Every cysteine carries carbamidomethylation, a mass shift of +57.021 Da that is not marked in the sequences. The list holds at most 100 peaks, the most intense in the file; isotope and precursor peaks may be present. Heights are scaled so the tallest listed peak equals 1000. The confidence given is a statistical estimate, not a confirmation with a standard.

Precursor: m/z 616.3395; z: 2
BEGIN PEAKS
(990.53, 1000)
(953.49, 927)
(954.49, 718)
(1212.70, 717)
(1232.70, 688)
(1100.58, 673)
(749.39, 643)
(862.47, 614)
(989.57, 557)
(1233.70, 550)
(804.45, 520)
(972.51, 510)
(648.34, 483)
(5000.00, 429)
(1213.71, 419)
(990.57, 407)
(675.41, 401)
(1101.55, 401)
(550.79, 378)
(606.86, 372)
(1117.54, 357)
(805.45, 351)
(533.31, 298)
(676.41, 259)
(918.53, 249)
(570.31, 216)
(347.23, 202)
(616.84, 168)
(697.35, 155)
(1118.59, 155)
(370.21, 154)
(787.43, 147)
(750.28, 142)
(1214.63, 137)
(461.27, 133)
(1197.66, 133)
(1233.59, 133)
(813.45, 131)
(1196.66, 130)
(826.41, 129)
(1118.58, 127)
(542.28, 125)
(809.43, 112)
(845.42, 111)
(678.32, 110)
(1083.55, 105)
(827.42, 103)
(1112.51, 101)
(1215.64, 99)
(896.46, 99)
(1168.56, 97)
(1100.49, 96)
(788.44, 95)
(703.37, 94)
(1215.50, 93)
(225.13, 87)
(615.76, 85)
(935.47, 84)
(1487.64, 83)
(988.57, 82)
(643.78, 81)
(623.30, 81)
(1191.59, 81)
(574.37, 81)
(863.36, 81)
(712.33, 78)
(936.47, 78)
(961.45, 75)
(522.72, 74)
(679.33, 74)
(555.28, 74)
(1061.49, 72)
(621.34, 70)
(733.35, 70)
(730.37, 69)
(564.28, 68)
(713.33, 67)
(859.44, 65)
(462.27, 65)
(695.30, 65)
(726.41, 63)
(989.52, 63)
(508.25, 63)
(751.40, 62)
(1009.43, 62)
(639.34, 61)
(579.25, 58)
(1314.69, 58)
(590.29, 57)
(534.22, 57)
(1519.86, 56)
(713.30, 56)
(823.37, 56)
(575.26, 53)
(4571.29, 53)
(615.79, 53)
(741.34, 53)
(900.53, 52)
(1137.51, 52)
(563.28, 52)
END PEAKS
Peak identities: 990.53 (y8+); 1100.58 (y9-H2O+); 749.39 (y6+); 862.47 (y7+); 972.51 (y8-H2O+); 648.34 (y5+); 1101.55 (y9-NH3+); 550.79 (y9-H2O++); 533.31 (y4+); 347.23 (y3+); 370.21 (b3+); 1118.58 (y9+)
Candidate sequences:
  IQQLTDWSLK [99%]
PTMs: none | Molecular formula: C56H90N14O17 | Mass error: +2.9 ppm | Cleavages seen: 7 of 9 | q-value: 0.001 | Measured neutral mass: 1230.664 Da | Order taken from the database: S8-K10
Probable co-eluting peptide: QLALETINLSK/2 at m/z 615.36, with 461.27 (y4+); 675.41 (y6+); 804.45 (y7+); 988.57 (y9+)

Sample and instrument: Source organism: Adineta vaga. Sample details: material: whole animal soluble protein extract. The proteins had been digested by trypsin. MS used: timsTOF Pro.